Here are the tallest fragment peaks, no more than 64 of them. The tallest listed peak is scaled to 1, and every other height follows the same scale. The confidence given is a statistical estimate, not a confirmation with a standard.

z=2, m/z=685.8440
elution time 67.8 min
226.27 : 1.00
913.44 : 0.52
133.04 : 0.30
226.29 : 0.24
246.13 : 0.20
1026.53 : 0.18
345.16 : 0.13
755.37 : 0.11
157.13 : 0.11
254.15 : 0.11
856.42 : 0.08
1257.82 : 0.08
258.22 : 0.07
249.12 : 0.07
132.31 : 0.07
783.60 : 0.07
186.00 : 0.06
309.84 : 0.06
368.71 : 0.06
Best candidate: LAC(+57.02)IGTGYVASMK
Estimated confidence: 90%
Other possibilities: none close
Modified residues: carbamidomethylation on C3
Precursor error: +0.0 ppm
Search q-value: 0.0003
Organism: Chlamydomonas reinhardtii
Neutral mass: 1369.673 Da
Residues whose order the peaks leave open: L1-C3, G7-K13
Annotation: 755.37 [y(7)], 856.42 [y(8)], 913.44 [y(9)], 1026.53 [y(10)], 345.16 [b(3)], 157.13 [a(2)], 133.04 [Imm-C(cam)]

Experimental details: Species in the dataset: Synechocystis sp. PCC 6803 and Chlamydomonas reinhardtii. Conditions of this sample: extract: co-immunoprecipitation eluate, in-gel trypsin digest. The protease used was trypsin. Fragmentation = HCD.